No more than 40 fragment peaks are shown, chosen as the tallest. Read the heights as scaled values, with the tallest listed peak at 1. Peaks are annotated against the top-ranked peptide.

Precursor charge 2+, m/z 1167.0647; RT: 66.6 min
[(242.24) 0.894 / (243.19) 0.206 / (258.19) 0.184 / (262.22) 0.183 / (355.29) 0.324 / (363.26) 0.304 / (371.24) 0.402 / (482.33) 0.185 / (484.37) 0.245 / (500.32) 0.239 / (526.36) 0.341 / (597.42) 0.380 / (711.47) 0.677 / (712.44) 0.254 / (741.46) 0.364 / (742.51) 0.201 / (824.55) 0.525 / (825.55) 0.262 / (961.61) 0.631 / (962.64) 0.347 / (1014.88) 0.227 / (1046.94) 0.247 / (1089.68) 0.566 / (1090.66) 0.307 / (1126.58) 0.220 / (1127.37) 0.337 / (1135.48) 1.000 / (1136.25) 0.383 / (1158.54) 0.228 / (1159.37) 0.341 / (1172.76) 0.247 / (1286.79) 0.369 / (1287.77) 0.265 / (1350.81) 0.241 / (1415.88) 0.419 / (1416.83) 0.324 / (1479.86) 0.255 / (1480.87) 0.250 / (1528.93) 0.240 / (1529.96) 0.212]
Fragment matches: {"262.22": "y2 +SR", "363.26": "y3 +T", "526.36": "y4 +Y", "597.42": "y5 +A", "711.47": "y6 +N", "824.55": "y7 +L", "961.61": "y8 +H", "1089.68": "y10 +GA", "1350.81": "y12 +NM[Oxidation]", "1479.86": "y13 +E", "1046.94": "y18²⁺", "242.24": "b2 +IQ", "355.29": "b3 +L", "484.37": "b4 +E", "741.46": "b6 +QE", "712.44": "y6 iso1", "742.51": "b6 iso1", "825.55": "y7 iso1", "962.64": "y8 iso1", "1090.66": "y10 iso1", "1480.87": "y13 iso1"}
Proposed peptide: IQLEQEIENM[Oxidation]GAHLNAYTSR - 99%
Modified residues: oxidation on M10
Monoisotopic mass: 2332.1118 Da
Error: +1.3 ppm
Intensity explained: 56%
Bonds covered: 14 of 19
Protein match: Peptidase M16 family potein, putative (TGME49_236210, A0A125YS93)
Observed mass: 2332.115 Da

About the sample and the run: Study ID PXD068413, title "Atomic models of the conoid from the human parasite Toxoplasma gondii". Organism: Toxoplasma gondii. Proteins were subjected to digestion with trypsin. The data come from Orbitrap Eclipse. Expect fragment mass errors of up to 0.5 m/z.